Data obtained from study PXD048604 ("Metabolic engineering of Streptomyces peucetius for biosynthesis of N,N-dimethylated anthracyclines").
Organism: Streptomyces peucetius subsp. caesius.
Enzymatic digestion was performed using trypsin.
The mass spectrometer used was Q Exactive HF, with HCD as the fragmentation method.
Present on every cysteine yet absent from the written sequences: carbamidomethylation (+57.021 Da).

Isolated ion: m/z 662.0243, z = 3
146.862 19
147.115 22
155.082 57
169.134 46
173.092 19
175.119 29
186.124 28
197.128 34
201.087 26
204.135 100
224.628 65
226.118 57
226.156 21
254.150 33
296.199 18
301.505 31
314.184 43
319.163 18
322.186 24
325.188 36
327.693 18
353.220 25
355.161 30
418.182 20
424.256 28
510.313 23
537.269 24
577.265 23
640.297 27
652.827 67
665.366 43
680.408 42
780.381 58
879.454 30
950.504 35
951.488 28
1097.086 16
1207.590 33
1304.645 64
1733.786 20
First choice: GAKGPVVAPGAEAVDKAFDGK [near certain]
PTMs: none | Elemental formula: C88H142N24O28 | Precursor mass error: +4.3 ppm | Share of listed intensity explained: 73% | Cleavages seen: 12 of 20 | Source protein: Probable cytosol aminopeptidase (pepA, A0ABY6I793) | Position in protein: 26-46 | Organism: Streptomyces peucetius | Order taken from the database: G1-G4, P5-V6, V7-A8, G10-E12, A17-F18
Marked peaks: {"y1": 147.115, "int GP": 155.082, "int PV-CO": 169.134, "int AE-CO": 173.092, "y2-H2O": 186.124, "int PV": 197.128, "int AE": 201.087, "y2": 204.135, "int APG": 226.118, "int GPV": 254.150, "int PVV": 296.199, "b4": 314.184, "y3": 319.163, "int VAPG": 325.188, "int GPVV": 353.220, "int PGAE": 355.161, "b6": 510.313, "y5": 537.269, "y13++": 652.827, "y6": 665.366, "b8": 680.408, "y7": 780.381, "y8": 879.454, "y9": 950.504, "y12": 1207.590, "y13": 1304.645}